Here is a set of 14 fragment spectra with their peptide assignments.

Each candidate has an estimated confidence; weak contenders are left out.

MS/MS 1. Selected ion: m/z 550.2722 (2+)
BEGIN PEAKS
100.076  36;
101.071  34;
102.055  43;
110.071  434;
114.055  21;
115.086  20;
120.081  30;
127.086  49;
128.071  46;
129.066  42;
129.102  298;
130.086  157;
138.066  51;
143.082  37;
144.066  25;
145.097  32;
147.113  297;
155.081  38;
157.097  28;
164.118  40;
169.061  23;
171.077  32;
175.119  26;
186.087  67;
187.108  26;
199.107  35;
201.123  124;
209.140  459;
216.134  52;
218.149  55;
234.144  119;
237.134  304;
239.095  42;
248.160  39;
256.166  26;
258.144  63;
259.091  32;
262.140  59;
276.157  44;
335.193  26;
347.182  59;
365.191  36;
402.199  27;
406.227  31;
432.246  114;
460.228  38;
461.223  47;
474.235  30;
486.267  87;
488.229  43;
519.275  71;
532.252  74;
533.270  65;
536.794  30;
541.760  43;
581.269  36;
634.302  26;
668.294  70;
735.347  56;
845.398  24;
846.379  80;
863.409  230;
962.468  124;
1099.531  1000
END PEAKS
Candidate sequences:
#1 HVQTDSPTSK	confident
Peak identities: immonium Q 101.071; immonium H 110.071; y1-H2O 129.102; y1-NH3 130.086; y1 147.113; int PT 199.107; a2 209.140; y2-H2O 216.134; y2 234.144; b2 237.134; y3 335.193; b3-H2O 347.182; b3 365.191; y4 432.246; y5 519.275; parent-NH3++ 541.760; b5 581.269; y6 634.302; b6 668.294; y7 735.347; y8-H2O 845.398; y8-NH3 846.379; y8 863.409; y9 962.468; parent 1099.531

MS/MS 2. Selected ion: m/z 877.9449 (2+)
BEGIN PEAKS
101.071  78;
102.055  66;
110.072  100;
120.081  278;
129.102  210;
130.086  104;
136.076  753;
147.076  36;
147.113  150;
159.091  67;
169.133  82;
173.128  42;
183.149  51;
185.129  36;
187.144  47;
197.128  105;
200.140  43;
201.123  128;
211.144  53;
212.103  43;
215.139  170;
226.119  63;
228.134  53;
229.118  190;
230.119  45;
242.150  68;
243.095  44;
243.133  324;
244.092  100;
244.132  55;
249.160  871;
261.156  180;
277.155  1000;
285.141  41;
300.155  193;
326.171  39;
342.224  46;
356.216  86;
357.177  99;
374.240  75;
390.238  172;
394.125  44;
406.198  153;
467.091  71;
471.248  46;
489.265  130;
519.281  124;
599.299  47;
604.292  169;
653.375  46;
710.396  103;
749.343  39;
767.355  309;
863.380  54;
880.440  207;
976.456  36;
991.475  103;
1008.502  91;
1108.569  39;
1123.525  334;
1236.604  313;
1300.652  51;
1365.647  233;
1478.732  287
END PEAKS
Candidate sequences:
#1 IYLELDQLYDDLNK	confident
Peak identities: immonium Q 101.071; immonium E 102.055; y1-H2O 129.102; y1-NH3 130.086; immonium Y 136.076; y1 147.113; int LN-CO 200.140; int LD-CO 201.123; int LE-CO 215.139; int LN 228.134; int LD 229.118; int LD M+1 230.119; int QL 242.150; int LE 243.133; int DQ 244.092; y2-NH3 244.132; a2 249.160; y2 261.156; b2 277.155; int LEL 356.216; int LDQ 357.177; y3 374.240; b3 390.238; int YDD 394.125; int YLE 406.198; int LELD 471.248; y4 489.265; b4 519.281; y5 604.292; y6-H2O 749.343; y6 767.355; y7 880.440; y8-NH3 991.475; y8 1008.502; y9 1123.525; y10 1236.604; y11 1365.647; y12 1478.732

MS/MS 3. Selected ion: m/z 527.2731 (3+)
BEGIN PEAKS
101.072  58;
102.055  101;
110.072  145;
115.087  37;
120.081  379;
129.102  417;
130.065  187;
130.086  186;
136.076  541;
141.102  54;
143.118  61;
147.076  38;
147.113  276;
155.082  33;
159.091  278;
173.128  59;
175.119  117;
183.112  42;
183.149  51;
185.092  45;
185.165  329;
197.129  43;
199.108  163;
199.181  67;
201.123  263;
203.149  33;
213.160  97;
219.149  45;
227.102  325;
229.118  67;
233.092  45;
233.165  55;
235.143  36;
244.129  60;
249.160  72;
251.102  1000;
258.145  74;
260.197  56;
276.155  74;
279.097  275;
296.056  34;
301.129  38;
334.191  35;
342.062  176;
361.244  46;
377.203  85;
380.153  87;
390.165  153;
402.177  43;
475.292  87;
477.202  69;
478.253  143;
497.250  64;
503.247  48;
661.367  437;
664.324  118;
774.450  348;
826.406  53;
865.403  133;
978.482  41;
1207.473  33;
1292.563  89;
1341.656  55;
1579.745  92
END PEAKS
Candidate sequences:
#1 VLPEYLSNWTTEK	confident
Peak identities: immonium E 102.055; y1-H2O 129.102; y1-NH3 130.086; immonium Y 136.076; y1 147.113; immonium W 159.091; a2 185.165; b2 213.160; y2-H2O 258.145; y2 276.155; y3 377.203; int PEY 390.165; int NWT 402.177; y4 478.253; int LPEY 503.247; y5 664.324; y7 865.403; y8 978.482

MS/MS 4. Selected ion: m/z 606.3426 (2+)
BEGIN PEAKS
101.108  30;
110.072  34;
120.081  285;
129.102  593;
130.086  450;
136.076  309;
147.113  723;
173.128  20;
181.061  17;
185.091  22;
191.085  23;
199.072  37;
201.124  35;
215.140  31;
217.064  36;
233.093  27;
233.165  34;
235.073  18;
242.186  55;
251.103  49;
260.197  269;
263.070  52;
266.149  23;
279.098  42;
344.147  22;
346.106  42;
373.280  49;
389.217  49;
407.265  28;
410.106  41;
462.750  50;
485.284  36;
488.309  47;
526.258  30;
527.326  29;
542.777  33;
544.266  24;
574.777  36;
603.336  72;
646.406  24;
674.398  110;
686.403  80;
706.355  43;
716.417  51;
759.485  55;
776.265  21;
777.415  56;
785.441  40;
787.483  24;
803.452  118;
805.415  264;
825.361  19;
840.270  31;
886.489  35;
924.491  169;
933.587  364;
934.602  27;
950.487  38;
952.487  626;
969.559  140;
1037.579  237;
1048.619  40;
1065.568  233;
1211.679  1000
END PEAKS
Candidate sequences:
#1 YDGLRTVFIK	confident
Peak identities: immonium K 101.108; immonium F 120.081; y1-H2O 129.102; y1-NH3 130.086; immonium Y 136.076; y1 147.113; int TV-CO 173.128; int TV 201.124; y2-H2O 242.186; a2 251.103; y2 260.197; b2 279.098; y3 407.265; b6 706.355; b7 805.415; a8 924.491; y8 933.587; b8 952.487; a9 1037.579; y9 1048.619; b9 1065.568; parent 1211.679

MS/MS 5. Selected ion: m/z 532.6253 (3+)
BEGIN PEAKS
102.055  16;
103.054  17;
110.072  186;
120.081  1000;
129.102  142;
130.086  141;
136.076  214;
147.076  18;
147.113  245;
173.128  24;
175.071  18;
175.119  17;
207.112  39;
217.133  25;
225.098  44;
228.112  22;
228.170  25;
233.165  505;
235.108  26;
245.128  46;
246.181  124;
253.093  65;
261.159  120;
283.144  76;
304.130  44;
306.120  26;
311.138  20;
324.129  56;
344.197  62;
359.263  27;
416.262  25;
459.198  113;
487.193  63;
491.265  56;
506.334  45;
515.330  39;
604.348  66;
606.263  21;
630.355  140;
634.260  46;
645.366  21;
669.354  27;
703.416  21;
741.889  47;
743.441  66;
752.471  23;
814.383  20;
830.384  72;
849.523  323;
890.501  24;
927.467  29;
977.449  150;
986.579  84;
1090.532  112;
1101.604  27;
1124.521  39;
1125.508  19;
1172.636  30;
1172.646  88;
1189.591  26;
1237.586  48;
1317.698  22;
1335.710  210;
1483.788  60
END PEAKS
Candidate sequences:
#1 LFYADHPFVFLVK	confident
Peak identities: immonium H 110.072; immonium F 120.081; y1-H2O 129.102; y1-NH3 130.086; immonium Y 136.076; y1 147.113; int YA-CO 207.112; int PF-CO 217.133; int DH-CO 225.098; y2-H2O 228.170; a2 233.165; int YA 235.108; int PF 245.128; y2 246.181; int DH 253.093; b2 261.159; int FY-CO 283.144; int FY 311.138; int ADH 324.129; int PFV 344.197; y3 359.263; int YADH 487.193; int PFVF 491.265; y4 506.334; int PFVFL 604.348; int PFVFLV 703.416; y12++ 741.889; y6 752.471; y7 849.523; y8 986.579; b9 1090.532; y9 1101.604; y10 1172.646; y11-H2O 1317.698; y11 1335.710

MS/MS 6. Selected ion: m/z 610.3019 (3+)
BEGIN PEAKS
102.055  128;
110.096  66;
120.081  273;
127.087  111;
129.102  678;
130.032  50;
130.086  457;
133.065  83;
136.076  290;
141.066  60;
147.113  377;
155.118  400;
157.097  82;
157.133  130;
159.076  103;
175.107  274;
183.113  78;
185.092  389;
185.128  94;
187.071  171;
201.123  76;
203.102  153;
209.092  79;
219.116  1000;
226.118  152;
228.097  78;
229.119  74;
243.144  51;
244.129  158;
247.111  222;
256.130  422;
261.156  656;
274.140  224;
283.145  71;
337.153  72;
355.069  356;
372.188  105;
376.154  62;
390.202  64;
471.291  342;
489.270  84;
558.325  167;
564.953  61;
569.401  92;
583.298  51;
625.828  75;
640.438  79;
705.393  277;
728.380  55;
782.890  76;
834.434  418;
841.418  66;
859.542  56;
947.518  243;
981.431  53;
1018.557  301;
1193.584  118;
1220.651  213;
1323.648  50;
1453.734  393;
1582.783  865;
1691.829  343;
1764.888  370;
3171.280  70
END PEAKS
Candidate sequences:
#1 M(+15.99)VEGFFDRGATIVENK	probable
Peak identities: immonium E 102.055; immonium F 120.081; y1-H2O 129.102; y1-NH3 130.086; y1 147.113; b2-CH4SO 183.113; a2 219.116; y2-H2O 243.144; y2-NH3 244.129; b2 247.111; y2 261.156; y3-H2O 372.188; b3 376.154; y3 390.202; y4 489.270; y14-H2O++ 782.890; y13 1453.734; y14 1582.783

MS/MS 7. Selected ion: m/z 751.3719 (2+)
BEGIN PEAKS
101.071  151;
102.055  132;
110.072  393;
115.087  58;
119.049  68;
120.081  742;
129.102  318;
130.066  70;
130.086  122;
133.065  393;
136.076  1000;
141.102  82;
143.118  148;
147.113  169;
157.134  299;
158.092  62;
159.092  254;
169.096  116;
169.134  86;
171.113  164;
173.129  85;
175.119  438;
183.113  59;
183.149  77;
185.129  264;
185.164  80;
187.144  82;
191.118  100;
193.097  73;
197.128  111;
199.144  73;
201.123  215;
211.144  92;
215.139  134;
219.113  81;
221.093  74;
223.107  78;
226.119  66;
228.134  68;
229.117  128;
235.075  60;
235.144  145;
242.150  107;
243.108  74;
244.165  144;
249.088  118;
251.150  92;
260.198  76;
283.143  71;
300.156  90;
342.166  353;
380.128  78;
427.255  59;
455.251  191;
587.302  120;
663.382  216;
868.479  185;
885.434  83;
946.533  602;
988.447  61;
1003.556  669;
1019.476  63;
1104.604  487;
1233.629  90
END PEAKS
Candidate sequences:
#1 YSM(+15.99)TGPSVFELVR	probable
Peak identities: immonium E 102.055; immonium F 120.081; immonium Y 136.076; y1-NH3 158.092; y1 175.119; a2 223.107; b3-H2O 380.128; y5 663.382; y8 946.533; y9 1003.556; y10 1104.604; y11-H2O 1233.629

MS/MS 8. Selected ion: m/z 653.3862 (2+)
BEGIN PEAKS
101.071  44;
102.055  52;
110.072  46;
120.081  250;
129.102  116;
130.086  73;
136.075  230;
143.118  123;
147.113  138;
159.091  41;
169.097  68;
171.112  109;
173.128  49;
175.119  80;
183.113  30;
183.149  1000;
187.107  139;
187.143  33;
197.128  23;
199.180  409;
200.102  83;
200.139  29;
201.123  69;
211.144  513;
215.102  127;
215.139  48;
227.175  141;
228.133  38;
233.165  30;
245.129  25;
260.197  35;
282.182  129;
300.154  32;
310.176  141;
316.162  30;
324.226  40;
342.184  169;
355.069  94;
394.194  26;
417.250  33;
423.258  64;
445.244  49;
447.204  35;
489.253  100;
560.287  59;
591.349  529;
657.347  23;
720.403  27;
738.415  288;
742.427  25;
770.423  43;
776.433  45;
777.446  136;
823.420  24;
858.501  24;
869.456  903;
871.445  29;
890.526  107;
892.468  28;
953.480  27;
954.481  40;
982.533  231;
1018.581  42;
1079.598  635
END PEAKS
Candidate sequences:
#1 ILPIMFPALYK	confident
Peak identities: immonium F 120.081; y1-H2O 129.102; y1-NH3 130.086; immonium Y 136.075; y1 147.113; int PA 169.097; int LP-CO 183.149; a2 199.180; int LP 211.144; b2 227.175; int IM 245.129; int PAL 282.182; y2 310.176; b3 324.226; int PIM 342.184; y3 423.258; int PALY 445.244; int MFPA 447.204; int PIMF 489.253; y5 591.349; y6 738.415; y7 869.456; y8 982.533; y9 1079.598

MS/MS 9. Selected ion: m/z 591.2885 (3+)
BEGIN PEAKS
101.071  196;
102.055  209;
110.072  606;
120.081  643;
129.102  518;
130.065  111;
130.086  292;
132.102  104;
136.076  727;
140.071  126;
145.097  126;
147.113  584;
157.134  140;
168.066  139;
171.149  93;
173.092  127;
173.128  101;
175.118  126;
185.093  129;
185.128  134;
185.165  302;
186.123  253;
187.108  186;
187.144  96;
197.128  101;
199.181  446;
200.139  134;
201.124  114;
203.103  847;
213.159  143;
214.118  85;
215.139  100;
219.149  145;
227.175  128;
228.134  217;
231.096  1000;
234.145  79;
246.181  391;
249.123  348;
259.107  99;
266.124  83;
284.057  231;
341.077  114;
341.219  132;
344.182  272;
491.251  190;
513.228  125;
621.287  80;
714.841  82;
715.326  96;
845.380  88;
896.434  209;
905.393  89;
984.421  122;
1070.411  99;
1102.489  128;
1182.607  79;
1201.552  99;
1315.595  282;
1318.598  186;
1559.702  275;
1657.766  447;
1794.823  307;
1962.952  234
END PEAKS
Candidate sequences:
#1 TELINVEQSHMEDVK	confident
Peak identities: immonium Q 101.071; immonium E 102.055; immonium H 110.072; y1-H2O 129.102; y1-NH3 130.086; y1 147.113; a2 203.103; b2 231.096; y2 246.181; int LIN 341.219; b3 344.182; y5 621.287; y12++ 714.841; y7 845.380; y9 1102.489; y10 1201.552; y11 1315.595

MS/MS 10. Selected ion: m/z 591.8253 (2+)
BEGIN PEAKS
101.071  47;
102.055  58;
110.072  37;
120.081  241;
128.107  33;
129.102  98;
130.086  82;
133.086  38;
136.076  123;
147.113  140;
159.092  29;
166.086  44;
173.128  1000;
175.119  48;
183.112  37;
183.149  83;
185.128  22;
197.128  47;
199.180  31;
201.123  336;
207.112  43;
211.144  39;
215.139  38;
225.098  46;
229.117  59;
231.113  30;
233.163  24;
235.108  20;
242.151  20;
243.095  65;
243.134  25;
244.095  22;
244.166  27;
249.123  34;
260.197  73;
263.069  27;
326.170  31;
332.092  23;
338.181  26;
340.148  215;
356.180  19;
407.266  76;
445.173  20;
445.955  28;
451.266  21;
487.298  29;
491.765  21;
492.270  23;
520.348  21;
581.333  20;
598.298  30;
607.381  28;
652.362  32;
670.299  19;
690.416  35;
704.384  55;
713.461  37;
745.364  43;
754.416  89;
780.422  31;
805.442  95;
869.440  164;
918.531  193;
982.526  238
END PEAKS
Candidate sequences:
#1 SILDM(+15.99)SLFLK	confident
Peak identities: immonium F 120.081; y1-H2O 129.102; y1-NH3 130.086; y1 147.113; a2 173.128; b2-H2O 183.112; b2 201.123; int LD 229.117; y2 260.197; int DM(+15.99) 263.069; y3 407.266; y8++ 491.765; y8++ M+1 492.270; y4 520.348; y5 607.381; y6-CH4SO 690.416; y6 754.416; y7-CH4SO 805.442; y7 869.440; y8-CH4SO 918.531; y8 982.526

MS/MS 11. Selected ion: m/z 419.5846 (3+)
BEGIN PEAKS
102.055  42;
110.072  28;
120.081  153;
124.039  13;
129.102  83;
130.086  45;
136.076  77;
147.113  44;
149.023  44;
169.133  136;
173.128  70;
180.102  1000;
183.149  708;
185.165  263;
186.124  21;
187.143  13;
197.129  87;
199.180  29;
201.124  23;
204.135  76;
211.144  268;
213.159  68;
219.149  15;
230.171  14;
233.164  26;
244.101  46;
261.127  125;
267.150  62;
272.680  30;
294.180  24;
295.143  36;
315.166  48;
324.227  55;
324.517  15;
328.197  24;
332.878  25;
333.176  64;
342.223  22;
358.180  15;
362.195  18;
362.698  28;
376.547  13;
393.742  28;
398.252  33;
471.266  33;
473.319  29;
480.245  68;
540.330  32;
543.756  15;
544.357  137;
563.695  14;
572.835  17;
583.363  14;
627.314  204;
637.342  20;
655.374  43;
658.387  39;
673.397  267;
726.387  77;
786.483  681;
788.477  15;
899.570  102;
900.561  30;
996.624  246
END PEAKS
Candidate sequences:
#1 LM(+15.99)PILEAIRGK	confident
Peak identities: immonium E 102.055; y1-H2O 129.102; y1-NH3 130.086; y1 147.113; y2-H2O 186.124; b2-CH4SO 197.129; y2 204.135; b2 261.127; y5++ 272.680; b3-CH4SO 294.180; int PIL 324.227; y6-H2O++ 328.197; y9+++ 332.878; y3-H2O 342.223; b3 358.180; y7++ 393.742; parent-CH4SO+++ 398.252; b4 471.266; y4 473.319; y5 544.357; y6 673.397; y7 786.483; y8 899.570; y9 996.624

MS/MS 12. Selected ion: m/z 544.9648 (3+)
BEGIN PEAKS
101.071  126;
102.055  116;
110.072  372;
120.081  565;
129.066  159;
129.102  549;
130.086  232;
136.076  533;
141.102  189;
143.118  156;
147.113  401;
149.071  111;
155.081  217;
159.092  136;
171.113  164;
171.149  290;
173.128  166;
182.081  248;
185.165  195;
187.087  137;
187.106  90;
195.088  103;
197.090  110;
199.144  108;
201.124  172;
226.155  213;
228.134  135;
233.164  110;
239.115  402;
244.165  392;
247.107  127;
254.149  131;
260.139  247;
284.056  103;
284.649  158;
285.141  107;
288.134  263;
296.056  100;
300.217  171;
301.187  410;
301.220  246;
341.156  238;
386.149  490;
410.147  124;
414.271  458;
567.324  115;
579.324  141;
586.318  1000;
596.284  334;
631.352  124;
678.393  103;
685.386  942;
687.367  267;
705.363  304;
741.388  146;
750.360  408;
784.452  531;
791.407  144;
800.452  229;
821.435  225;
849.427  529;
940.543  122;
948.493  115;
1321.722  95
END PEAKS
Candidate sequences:
#1 THM(+15.99)PLPGVVVGDIGPK	confident
Peak identities: immonium H 110.072; y1-H2O 129.102; y1-NH3 130.086; int IG-CO 143.118; y1 147.113; int PG 155.081; int IG 171.113; int VV-CO 171.149; int VV 199.144; y2-H2O 226.155; b2 239.115; y2 244.165; int PGV 254.149; y3 301.187; b3 386.149; y4 414.271; y6 586.318; b5 596.284; y7 685.386; b7 750.360; y8 784.452; a8 821.435; b8 849.427; y10 940.543; b9 948.493

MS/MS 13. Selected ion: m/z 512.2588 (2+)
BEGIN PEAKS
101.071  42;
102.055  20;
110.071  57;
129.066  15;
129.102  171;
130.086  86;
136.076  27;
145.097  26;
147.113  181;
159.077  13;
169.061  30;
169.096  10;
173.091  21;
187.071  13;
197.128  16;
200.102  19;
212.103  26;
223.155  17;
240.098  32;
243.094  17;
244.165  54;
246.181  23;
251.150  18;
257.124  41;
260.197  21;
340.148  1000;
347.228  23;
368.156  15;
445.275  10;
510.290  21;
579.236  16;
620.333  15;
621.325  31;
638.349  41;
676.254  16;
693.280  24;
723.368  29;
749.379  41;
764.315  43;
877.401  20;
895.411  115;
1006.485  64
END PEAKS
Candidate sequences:
#1 KGDYDNALK	probable
Peak identities: y1-H2O 129.102; y1-NH3 130.086; immonium Y 136.076; y1 147.113; b2-NH3 169.096; y2 260.197; y4 445.275; b5 579.236; b6-NH3 676.254; b6 693.280; y6 723.368; b7 764.315; b8 877.401; y8 895.411

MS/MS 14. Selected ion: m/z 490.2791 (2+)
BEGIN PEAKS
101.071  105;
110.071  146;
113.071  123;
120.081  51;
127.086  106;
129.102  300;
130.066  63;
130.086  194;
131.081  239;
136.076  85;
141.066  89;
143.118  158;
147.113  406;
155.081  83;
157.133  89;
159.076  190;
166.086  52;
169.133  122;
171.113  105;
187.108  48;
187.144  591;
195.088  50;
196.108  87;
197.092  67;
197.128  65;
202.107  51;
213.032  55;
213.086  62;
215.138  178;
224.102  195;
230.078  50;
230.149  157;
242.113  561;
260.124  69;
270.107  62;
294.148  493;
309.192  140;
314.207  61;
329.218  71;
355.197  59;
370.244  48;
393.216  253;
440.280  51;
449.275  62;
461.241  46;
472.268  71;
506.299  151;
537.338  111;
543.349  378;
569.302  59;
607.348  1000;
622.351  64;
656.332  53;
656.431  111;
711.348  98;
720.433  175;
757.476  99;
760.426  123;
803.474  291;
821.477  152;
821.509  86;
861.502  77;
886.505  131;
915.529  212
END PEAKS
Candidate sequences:
#1 GTTITLVM(+15.99)K	confident
Peak identities: y1-H2O 129.102; y1-NH3 130.086; a2 131.081; b2-H2O 141.066; y1 147.113; b2 159.076; int TI-CO 187.144; int TI-H2O 197.128; int TI 215.138; y2-CH4SO 230.149; b3-H2O 242.113; b3 260.124; y2 294.148; int TLV 314.207; y3-CH4SO 329.218; b4-H2O 355.197; y3 393.216; int TLVM(+15.99) 461.241; y4 506.299; y5-CH4SO 543.349; y5 607.348; y6-CH4SO 656.431; y6 720.433; y7-CH4SO 757.476; y7-H2O 803.474; y7 821.477

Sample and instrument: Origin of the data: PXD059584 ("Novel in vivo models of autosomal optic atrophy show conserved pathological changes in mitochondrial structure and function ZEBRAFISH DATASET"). Sampled organism(s): Danio rerio. Digested with trypsin. For these measurements the instrument was Q Exactive. Fragment m/z values are singly charged equivalents where a charge could be assigned, and as recorded otherwise.